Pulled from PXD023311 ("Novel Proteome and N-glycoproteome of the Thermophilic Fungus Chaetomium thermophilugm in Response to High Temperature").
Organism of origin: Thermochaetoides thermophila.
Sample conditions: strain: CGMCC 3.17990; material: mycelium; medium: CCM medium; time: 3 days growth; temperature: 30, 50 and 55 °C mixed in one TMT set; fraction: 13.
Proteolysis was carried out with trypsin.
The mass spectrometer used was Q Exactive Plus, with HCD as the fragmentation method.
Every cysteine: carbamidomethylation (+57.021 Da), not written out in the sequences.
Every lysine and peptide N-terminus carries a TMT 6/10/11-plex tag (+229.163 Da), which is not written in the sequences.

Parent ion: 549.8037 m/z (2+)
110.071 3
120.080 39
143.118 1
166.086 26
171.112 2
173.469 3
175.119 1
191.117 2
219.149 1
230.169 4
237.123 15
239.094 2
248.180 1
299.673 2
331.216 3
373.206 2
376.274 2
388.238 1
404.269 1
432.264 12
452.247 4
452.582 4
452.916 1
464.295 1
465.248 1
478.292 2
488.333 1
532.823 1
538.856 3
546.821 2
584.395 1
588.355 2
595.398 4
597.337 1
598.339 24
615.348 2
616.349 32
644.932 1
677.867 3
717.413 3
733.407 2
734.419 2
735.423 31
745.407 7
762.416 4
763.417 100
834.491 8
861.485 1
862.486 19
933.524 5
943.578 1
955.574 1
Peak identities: y1 +F = 166.09; y2 +A = 237.12; b1 +T = 331.22; b2 +T = 432.26; b4 +PS = 616.35; b5 +F = 763.42; b6 +V = 862.49; b7 +A = 933.52; y4-H2O = 465.25; b4-H2O = 598.34; b5-H2O = 745.41; a2 = 404.27; a4 = 588.36; a5 = 735.42; a6 = 834.49; int. VA-CO = 143.12; int. VA = 171.11; imm(F) = 120.08; cleaved tag = 230.17
Likeliest peptide: TTPSFVAF
Confidence: high, 99%
Chemical formula: C50[13C]4H80N9[15N]O14 | Calculated mass: 1097.5960 Da | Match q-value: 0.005 | Organism: Chaetomium thermophilum | Observed mass: 1097.593 Da